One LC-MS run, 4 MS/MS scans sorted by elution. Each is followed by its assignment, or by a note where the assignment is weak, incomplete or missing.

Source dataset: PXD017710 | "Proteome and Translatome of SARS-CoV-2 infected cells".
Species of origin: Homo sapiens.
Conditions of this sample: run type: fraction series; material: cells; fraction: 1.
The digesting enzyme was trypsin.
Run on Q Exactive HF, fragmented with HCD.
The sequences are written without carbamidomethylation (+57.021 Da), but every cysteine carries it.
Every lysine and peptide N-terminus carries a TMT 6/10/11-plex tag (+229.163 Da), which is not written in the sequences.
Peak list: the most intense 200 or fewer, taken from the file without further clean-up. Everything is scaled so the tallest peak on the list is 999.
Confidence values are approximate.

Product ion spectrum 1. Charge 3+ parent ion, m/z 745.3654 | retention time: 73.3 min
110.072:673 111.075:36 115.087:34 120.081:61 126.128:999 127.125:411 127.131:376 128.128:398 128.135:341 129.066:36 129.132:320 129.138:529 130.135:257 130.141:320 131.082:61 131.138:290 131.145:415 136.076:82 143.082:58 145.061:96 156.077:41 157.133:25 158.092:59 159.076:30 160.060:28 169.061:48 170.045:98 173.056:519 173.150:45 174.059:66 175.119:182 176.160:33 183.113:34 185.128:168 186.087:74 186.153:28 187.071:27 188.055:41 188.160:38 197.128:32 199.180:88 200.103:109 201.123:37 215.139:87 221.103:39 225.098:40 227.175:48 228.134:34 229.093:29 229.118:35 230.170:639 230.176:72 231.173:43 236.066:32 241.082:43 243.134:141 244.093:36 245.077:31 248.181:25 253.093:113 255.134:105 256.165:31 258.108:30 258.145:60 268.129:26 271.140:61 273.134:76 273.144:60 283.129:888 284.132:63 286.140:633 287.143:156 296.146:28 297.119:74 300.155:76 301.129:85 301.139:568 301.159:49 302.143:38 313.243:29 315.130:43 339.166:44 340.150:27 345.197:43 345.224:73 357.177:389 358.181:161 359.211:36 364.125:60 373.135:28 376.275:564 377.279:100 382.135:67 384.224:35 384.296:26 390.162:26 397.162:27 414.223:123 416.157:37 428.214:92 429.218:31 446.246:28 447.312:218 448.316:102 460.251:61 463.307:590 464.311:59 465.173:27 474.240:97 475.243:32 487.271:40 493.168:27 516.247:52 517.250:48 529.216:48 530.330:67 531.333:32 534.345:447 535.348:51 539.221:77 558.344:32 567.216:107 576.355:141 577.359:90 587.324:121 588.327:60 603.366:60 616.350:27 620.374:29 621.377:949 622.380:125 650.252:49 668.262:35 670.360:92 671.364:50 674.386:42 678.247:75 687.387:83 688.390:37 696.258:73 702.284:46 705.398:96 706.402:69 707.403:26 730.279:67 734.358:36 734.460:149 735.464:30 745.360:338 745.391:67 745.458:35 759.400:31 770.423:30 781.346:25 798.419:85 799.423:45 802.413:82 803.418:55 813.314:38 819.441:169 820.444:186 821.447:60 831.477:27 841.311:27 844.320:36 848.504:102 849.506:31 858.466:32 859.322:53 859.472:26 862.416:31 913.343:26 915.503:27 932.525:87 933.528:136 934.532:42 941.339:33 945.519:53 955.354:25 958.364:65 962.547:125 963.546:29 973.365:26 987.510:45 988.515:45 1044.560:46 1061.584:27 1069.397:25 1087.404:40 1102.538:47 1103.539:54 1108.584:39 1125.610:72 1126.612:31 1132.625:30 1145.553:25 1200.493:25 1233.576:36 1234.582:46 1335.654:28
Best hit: DELM(+15.99)QHMDEVNDELIR selected as M+2
Confidence in the match: 0.30
Close rivals: n/a
Interpreted peaks:
y(1) +R	175.119
y(4) +ELI	530.330
y(6) +ND	759.400
y(7) +V	858.466
y(8) +E	987.510
y(9) +D	1102.538
y(10) +M	1233.576
b(1) +D	345.197
b(2) +E	474.240
b(3) +L	587.324
b(4) +M(+15.99)	734.358
b(5) +Q	862.416
y(1)-NH3	158.092
b(4)-CH4SO	670.360
b(5)-CH4SO	798.419
a(2)	446.246
Imm-H	110.072
intact tag	230.170
reporter	126.128
reporter	127.125
reporter	127.131
reporter	128.128
reporter	128.135
reporter	129.132
reporter	129.138
reporter	130.135
reporter	130.141
reporter	131.138
reporter	131.145
Imm-H 13C	111.075
intact tag 13C	231.173
b(2) 13C	475.243
y(4) 13C	531.333
b(3) 13C	588.327
b(4)-CH4SO 13C	671.364
b(5)-CH4SO 13C	799.423
y(7) 13C	859.472
y(8) 13C	988.515
y(9) 13C	1103.539
y(10) 13C	1234.582

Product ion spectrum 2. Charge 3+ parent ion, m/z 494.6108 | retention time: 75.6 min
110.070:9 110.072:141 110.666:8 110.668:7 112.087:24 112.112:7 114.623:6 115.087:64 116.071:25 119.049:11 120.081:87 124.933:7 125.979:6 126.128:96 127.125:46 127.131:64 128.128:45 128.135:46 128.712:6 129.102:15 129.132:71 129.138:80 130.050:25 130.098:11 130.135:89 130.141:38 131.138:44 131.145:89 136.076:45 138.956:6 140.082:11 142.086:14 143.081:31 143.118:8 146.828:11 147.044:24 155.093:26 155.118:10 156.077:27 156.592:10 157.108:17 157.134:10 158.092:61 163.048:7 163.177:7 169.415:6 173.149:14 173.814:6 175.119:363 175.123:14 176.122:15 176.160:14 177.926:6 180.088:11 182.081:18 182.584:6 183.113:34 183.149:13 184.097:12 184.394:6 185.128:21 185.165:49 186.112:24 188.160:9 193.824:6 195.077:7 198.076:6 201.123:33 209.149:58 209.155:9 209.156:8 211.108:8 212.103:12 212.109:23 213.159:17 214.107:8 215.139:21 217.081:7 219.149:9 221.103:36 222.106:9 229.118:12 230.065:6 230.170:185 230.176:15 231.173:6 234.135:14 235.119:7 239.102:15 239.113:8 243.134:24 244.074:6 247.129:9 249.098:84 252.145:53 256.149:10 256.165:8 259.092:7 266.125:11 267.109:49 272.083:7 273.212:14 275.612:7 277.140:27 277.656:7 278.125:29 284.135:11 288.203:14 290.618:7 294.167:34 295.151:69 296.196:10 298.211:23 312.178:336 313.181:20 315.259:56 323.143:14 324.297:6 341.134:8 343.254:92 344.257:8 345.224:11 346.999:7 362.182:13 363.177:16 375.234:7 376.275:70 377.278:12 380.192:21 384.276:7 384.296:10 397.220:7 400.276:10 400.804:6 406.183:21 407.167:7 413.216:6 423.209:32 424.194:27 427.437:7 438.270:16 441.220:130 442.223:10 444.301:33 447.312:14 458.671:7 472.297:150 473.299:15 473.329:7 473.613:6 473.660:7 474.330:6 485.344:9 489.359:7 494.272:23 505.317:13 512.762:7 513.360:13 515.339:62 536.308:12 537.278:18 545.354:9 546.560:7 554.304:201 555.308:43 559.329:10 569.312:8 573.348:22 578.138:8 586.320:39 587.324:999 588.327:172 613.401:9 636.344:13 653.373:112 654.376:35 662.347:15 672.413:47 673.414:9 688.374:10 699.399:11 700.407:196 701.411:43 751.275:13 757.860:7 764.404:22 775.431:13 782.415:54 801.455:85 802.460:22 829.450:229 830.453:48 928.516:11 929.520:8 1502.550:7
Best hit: LEDLEVIQ(+0.98)HR
Confidence in the match: 0.99
Close rivals: n/a
Interpreted peaks:
y(1) +R	175.119
y(2) +H	312.178
y(2)^2	156.592
y(3) +Q(+0.98)	441.220
y(4) +I	554.304
y(4)^2	277.656
y(5) +V	653.373
y(6) +E	782.415
b(1) +L	343.254
b(2) +E	472.297
b(3) +D	587.324
b(4) +L	700.407
b(5) +E	829.450
b(6) +V	928.516
y(1)-H2O	157.108
y(1)-NH3	158.092
y(2)-H2O	294.167
y(2)-NH3	295.151
y(3)-H2O	423.209
y(3)-NH3	424.194
y(4)-NH3	537.278
y(5)-NH3	636.344
y(6)-H2O	764.404
b(3)-H2O	569.312
a(1)	315.259
a(2)	444.301
a(3)	559.329
a(4)	672.413
a(5)	801.455
internal VI-CO	185.165
internal DL-CO	201.123
internal VI	213.159
internal LE-CO	215.139
internal DL	229.118
internal Q(+0.98)H-CO	239.113
internal LE	243.134
internal Q(+0.98)H	267.109
internal IQ(+0.98)H	380.192
Imm-H	110.072
Imm-R-NH3	112.087
intact tag	230.170
reporter	126.128
reporter	127.125
reporter	127.131
reporter	128.128
reporter	128.135
reporter	129.132
reporter	129.138
reporter	130.135
reporter	130.141
reporter	131.138
reporter	131.145
y(1) 13C	176.122
intact tag 13C	231.173
y(2) 13C	313.181
b(1) 13C	344.257
y(3) 13C	442.223
b(2) 13C	473.299
y(4) 13C	555.308
b(3) 13C	588.327
y(5) 13C	654.376
a(4) 13C	673.414
b(4) 13C	701.411
a(5) 13C	802.460
b(5) 13C	830.453
b(6) 13C	929.520

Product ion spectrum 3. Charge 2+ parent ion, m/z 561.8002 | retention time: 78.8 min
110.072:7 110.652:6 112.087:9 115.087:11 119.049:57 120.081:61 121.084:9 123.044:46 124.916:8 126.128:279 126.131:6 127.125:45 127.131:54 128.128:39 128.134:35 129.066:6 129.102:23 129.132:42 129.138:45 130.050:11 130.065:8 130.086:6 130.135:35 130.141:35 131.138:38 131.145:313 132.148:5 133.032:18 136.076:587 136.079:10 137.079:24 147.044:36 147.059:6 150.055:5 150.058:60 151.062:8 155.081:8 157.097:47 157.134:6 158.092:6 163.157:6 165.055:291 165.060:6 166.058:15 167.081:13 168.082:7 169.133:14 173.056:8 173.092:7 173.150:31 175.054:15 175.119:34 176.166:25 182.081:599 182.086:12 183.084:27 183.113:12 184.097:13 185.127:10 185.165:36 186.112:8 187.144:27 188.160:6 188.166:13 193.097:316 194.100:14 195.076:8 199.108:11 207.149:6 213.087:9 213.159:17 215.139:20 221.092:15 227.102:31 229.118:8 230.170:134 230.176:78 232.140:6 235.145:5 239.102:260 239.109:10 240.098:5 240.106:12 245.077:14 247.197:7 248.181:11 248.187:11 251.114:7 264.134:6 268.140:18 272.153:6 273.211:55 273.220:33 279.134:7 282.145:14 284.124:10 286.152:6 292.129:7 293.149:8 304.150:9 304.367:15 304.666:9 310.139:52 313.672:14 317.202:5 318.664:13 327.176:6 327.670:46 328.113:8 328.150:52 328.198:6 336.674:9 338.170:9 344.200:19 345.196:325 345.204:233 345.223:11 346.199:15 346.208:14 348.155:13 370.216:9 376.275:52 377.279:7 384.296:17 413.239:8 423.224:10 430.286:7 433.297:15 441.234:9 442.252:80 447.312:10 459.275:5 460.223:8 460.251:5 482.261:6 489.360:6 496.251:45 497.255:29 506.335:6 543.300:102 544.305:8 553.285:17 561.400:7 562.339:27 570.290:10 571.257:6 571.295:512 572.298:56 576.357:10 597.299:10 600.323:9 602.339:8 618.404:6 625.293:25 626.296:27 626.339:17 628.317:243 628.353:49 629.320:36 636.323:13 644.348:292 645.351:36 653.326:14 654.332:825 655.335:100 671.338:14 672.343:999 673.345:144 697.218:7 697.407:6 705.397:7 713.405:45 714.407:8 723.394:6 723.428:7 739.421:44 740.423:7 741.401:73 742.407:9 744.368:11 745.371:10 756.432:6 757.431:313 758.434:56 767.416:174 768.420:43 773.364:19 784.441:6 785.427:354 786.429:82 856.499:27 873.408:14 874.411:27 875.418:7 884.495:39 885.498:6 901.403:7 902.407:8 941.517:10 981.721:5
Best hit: DPETLVGY
Confidence in the match: 0.99
Close rivals: n/a
Interpreted peaks:
y(1) +Y	182.081
y(2) +G	239.102
y(3) +V	338.170
b(1) +D	345.196
b(2) +P	442.252
b(3) +E	571.295
b(4) +T	672.343
b(5) +L	785.427
b(6) +V	884.495
b(7) +G	941.517
y(2)-H2O	221.092
b(4)-H2O	654.332
b(5)-H2O	767.416
a(1)	317.202
a(3)	543.300
a(4)	644.348
a(5)	757.431
a(6)	856.499
precursor-NH3^2	553.285
internal VG-CO	129.102
internal VG	157.097
internal LV-CO	185.165
internal TL-CO	187.144
internal PE-CO	199.108
internal LV	213.159
internal TL	215.139
internal PE	227.102
internal PET-H2O	310.139
internal PET	328.150
internal PETL	441.234
Imm-Y	136.076
intact tag	230.170
reporter	126.128
reporter	126.131
reporter	127.125
reporter	127.131
reporter	128.128
reporter	128.134
reporter	129.132
reporter	129.138
reporter	130.135
reporter	130.141
reporter	131.138
reporter	131.145
reporter 13C	132.148
Imm-Y 13C	137.079
y(1) 13C	183.084
y(2) 13C	240.106
b(1) 13C	346.199
a(3) 13C	544.305
b(3) 13C	572.298
a(4) 13C	645.351
b(4)-H2O 13C	655.335
b(4) 13C	673.345
a(5) 13C	758.434
b(5)-H2O 13C	768.420
b(5) 13C	786.429
b(6) 13C	885.498

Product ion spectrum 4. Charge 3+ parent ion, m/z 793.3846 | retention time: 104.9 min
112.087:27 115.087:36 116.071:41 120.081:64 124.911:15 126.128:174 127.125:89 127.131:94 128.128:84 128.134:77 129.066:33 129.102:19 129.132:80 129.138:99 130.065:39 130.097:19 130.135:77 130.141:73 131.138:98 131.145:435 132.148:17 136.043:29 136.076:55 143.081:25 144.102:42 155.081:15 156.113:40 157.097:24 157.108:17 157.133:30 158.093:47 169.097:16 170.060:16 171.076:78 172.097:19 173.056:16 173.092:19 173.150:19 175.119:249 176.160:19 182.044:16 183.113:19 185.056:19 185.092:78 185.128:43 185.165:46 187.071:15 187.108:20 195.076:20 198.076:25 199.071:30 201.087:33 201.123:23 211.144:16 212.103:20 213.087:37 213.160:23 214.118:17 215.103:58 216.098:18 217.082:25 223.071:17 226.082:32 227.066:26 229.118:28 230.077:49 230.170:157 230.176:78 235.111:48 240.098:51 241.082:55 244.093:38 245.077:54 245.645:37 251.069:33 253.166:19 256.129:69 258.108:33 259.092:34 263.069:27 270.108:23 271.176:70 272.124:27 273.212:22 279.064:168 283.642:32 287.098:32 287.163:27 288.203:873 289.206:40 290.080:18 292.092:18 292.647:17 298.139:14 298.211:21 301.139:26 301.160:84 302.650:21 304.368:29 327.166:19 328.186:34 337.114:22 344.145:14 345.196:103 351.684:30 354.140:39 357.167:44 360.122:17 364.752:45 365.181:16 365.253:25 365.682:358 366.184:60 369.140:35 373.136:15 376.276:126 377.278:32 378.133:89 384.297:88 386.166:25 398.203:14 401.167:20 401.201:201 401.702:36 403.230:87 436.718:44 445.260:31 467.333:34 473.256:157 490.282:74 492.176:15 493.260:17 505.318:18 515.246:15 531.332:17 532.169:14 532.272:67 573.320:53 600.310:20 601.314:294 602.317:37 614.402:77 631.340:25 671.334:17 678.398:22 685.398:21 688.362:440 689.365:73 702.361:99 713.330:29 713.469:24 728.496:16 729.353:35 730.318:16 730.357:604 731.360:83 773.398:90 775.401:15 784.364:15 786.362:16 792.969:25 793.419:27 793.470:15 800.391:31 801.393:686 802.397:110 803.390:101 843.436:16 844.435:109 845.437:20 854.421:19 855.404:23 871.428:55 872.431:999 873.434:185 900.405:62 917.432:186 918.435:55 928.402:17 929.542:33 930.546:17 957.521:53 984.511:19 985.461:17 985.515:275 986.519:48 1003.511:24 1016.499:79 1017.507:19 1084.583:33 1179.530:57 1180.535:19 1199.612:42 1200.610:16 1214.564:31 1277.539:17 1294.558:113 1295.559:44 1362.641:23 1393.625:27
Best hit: DQQEAALVDM(+31.99)VNDGVEDLR
Confidence in the match: 0.90
Close rivals: n/a
Interpreted peaks:
y(1) +R	175.119
y(2) +L	288.203
y(3) +D	403.230
y(4) +E	532.272
y(5) +V	631.340
y(6) +G	688.362
y(7) +D	803.390
y(8) +N	917.432
y(9) +V	1016.499
y(10) +M(+31.99)	1179.530
y(11) +D	1294.558
y(12) +V	1393.625
b(1) +D	345.196
b(2) +Q	473.256
b(3) +Q	601.314
b(4) +E	730.357
b(5) +A	801.393
b(6) +A	872.431
b(7) +L	985.515
b(8) +V	1084.583
b(9) +D	1199.612
b(10) +M(+31.99)	1362.641
y(1)-H2O	157.108
y(1)-NH3	158.093
y(2)-NH3	271.176
y(4)-NH3	515.246
y(6)-NH3	671.334
y(7)-NH3	786.362
y(8)-NH3	900.405
y(11)-NH3	1277.539
b(4)-NH3	713.330
b(5)-NH3	784.364
b(6)-H2O	854.421
b(6)-NH3	855.404
a(2)	445.260
a(3)	573.320
a(4)	702.361
a(5)	773.398
a(6)	844.435
a(7)	957.521
internal AA-CO	115.087
internal GV-CO	129.102
internal AA	143.081
internal GV	157.097
internal AL-CO	157.133
internal DG	173.056
internal EA-CO	173.092
internal AL	185.128
internal LV-CO	185.165
internal VD-CO	187.108
internal EA	201.087
internal VE-CO	201.123
internal LV	213.160
internal VN	214.118
internal VD	215.103
internal ED-CO	217.082
internal ED-H2O	227.066
internal VE	229.118
internal ND	230.077
internal QE-H2O	240.098
internal ED	245.077
internal DM(+31.99)-CO	251.069
internal QE	258.108
internal EAA	272.124
internal DM(+31.99)	279.064
internal NDG	287.098
internal LVD	328.186
internal VED	344.145
internal VDM(+31.99)	378.133
internal QQE	386.166
internal DGVE	401.167
internal DM(+31.99)VN	492.176
Imm-R-NH3	112.087
intact tag	230.170
reporter	126.128
reporter	127.125
reporter	127.131
reporter	128.128
reporter	128.134
reporter	129.132
reporter	129.138
reporter	130.135
reporter	130.141
reporter	131.138
reporter	131.145
reporter 13C	132.148
y(2) 13C	289.206
b(3) 13C	602.317
y(6) 13C	689.365
b(4) 13C	731.360
b(5) 13C	802.397
a(6) 13C	845.437
b(6) 13C	873.434
y(8) 13C	918.435
b(7) 13C	986.519
y(9) 13C	1017.507
y(10) 13C	1180.535
b(9) 13C	1200.610
y(11) 13C	1295.559